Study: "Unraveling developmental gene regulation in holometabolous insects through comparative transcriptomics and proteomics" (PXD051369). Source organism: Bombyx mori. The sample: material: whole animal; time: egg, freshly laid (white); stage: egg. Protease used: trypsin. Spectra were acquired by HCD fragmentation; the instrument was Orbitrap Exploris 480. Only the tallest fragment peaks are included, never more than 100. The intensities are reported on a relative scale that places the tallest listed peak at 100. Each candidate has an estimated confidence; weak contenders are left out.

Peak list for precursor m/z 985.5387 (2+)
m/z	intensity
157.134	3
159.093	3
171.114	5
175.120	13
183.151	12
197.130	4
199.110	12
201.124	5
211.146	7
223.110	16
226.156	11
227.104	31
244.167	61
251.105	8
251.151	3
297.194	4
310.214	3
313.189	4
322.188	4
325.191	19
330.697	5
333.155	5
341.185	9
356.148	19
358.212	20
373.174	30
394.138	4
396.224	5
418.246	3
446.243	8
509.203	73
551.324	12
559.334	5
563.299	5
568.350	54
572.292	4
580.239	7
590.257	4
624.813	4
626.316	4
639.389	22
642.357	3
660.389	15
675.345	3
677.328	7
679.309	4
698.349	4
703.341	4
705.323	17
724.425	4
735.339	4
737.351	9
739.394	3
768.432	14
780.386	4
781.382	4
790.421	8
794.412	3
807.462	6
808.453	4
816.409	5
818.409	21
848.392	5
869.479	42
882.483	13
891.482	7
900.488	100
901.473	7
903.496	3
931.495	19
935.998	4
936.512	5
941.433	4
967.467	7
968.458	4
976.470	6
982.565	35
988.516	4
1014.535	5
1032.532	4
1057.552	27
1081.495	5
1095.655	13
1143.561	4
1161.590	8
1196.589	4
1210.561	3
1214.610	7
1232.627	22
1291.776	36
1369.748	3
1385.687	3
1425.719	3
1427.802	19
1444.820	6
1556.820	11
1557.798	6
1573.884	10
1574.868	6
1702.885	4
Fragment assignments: y2 +PK = 244.17; y3 +N = 358.21; y5 +PL = 568.35; y6 +A = 639.39; y7 +E = 768.43; y8 +T = 869.48; y9 +L = 982.57; y10 +L = 1095.66; y12 +PV = 1291.78; y13 +H(ox) = 1444.82; y14 +E = 1573.88; y16^2 +PE = 900.49; y17^2 +A = 936.00; b2 +VA = 171.11; b6 = 679.31; b9 +PVL = 988.52; y2-18 = 226.16; y3-17 = 341.19; y5-17 = 551.32; y13-17 = 1427.80; y16-18^2 = 891.48; internal PL-28 = 183.15; internal PV = 197.13; internal PE-28 = 199.11; internal PL = 211.15; internal PE = 227.10; internal PVL = 310.21; internal PLN = 325.19; internal PEE = 356.15; internal PEEH(ox) = 509.20; internal PEEH(ox)PV = 705.32
First choice: VAPEEH(ox)PVLLTEAPLNPK [90%]
Modified residues: oxidation on H6; Monoisotopic mass: 1969.0520 Da; Precursor error: +5.5 ppm; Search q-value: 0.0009; Measured neutral mass: 1969.063 Da; Residues the ladder does not order: P3-E4, P7-V8, P14-L15, P17-K18